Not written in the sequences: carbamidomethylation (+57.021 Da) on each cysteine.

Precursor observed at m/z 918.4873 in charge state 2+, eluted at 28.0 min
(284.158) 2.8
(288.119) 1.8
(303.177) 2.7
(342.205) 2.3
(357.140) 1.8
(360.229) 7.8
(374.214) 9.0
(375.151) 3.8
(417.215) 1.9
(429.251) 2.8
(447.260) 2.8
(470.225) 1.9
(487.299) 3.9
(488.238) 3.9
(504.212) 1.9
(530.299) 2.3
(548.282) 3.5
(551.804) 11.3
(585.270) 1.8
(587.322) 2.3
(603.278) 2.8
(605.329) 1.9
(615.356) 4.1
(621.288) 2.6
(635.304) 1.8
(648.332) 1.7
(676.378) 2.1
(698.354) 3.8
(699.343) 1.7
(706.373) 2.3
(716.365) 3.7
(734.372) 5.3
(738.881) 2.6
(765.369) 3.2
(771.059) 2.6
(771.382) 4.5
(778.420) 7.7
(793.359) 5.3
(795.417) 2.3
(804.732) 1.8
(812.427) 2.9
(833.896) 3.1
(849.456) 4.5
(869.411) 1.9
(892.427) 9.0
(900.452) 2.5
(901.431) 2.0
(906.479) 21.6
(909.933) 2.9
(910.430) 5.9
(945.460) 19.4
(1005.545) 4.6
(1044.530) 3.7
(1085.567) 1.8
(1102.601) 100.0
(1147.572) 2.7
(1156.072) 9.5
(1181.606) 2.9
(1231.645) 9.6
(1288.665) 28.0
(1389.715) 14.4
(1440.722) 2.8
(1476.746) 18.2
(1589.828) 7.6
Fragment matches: 303.177 y2 +QR; 374.214 y3 +A; 487.299 y4 +I; 615.356 y5 +Q; 778.420 y6 +Y; 849.456 y7 +A; 906.479 y8 +G; 1005.545 y9 +V; 1102.601 y10 +P; 551.804 y10++; 1231.645 y11 +E; 1288.665 y12 +G; 1389.715 y13 +T; 1476.746 y14 +S; 738.881 y14++; 1589.828 y15 +L; 795.417 y15++; 360.229 b3 +FVL; 447.260 b4 +S; 605.329 b6 +TG; 734.372 b7 +E; 1085.567 y10-NH3; 429.251 b4-H2O; 530.299 b5-H2O; 587.322 b6-H2O; 716.365 b7-H2O; 706.373 a7; 288.119 internal-TGE; 375.151 internal-STGE
Top candidate: FVLSTGEPVGAYQIAQR, 99%
Modifications: none
Calculated monoisotopic mass: 1834.9577 Da
Precursor mass error: +1.3 ppm
Intensity explained: 70%
Bond coverage: 14 of 16
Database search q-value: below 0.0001
Observed mass: 1834.960 Da

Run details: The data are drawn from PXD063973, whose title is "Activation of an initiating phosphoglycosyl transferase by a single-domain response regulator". The specimen is from Myxococcus xanthus DK 1622. Experimental condition: strain: DK1622 background; material: cells. Proteins were digested with trypsin. Setup: Orbitrap Exploris 480, HCD.